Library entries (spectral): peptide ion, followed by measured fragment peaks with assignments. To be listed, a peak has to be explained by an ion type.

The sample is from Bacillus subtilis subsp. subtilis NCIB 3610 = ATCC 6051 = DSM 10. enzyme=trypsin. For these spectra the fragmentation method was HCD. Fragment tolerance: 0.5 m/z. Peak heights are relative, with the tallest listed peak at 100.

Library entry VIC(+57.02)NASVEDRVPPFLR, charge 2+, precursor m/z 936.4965
m/z=213.13 i=24 annotation=b(2)
m/z=288.18 i=16 annotation=y(2)
m/z=345.24 i=21 annotation=a(3)
m/z=373.12 i=27 annotation=b(3)
m/z=487.10 i=17 annotation=b(4)
m/z=500.26 i=27 annotation=y(8)++
m/z=558.23 i=18 annotation=b(5)
m/z=612.26 i=29 annotation=y(5)-NH3
m/z=629.27 i=100 annotation=y(5)
m/z=693.41 i=17 annotation=y(12)++
m/z=728.26 i=17 annotation=y(6)
m/z=884.40 i=29 annotation=y(7)
Confidence: 0.99

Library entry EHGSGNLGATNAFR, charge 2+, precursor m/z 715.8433
m/z=239.06 i=12 annotation=a(2)
m/z=267.23 i=74 annotation=b(2)
m/z=324.10 i=15 annotation=b(3)
m/z=393.15 i=18 annotation=y(3)
m/z=507.19 i=86 annotation=y(4)
m/z=564.11 i=18 annotation=b(6)-H2O
m/z=608.22 i=22 annotation=y(5)
m/z=651.24 i=27 annotation=y(13)++
m/z=679.39 i=26 annotation=y(6)
m/z=680.34 i=12 annotation=y(6) isotope
m/z=695.23 i=12 annotation=b(7)
m/z=706.75 i=100 annotation=precursor-H2O++
m/z=734.19 i=15 annotation=b(8)-H2O
m/z=736.26 i=41 annotation=y(7)
m/z=737.24 i=11 annotation=y(7) isotope
m/z=849.29 i=23 annotation=y(8)
m/z=924.29 i=25 annotation=b(10)
m/z=963.48 i=15 annotation=y(9)
m/z=1020.45 i=20 annotation=y(10)
m/z=1021.47 i=11 annotation=y(10) isotope
m/z=1107.45 i=18 annotation=y(11)
m/z=1164.50 i=79 annotation=y(12)
m/z=1165.65 i=42 annotation=y(12) isotope
Confidence: 0.99